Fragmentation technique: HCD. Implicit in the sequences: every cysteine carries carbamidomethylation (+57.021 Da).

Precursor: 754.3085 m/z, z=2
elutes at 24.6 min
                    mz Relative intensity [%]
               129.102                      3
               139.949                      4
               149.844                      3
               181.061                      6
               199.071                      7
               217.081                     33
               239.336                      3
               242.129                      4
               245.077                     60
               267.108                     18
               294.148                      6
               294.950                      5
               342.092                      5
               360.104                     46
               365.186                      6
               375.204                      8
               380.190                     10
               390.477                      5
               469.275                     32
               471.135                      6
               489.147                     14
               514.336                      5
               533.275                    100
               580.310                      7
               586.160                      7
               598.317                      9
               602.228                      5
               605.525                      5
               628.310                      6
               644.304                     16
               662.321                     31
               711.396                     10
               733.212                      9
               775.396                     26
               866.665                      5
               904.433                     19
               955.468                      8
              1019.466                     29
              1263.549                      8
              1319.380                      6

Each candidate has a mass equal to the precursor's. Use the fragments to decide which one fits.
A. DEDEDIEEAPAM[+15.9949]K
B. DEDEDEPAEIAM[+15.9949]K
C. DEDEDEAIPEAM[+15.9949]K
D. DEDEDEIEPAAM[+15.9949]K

Answer: D (DEDEDEIEPAAM[+15.9949]K). Series b and y, matched ions: 10 for A, 10 for B, 10 for C and 12 for D.

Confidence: confident
Matched peaks:
  533.275 y5
  245.077 b2
  360.104 b3
  217.081 a2
  469.275 y5-CH4SO
  662.321 y6
  1019.466 y9
  775.396 y7
  904.433 y8
  644.304 y6-H2O
  489.147 b4
  598.317 y6-CH4SO
  733.212 b6
  1263.549 y11
  955.468 y9-CH4SO
  586.160 b5-H2O
  471.135 b4-H2O
  365.186 y3
  294.148 y2
  342.092 b3-H2O
  129.102 y1-H2O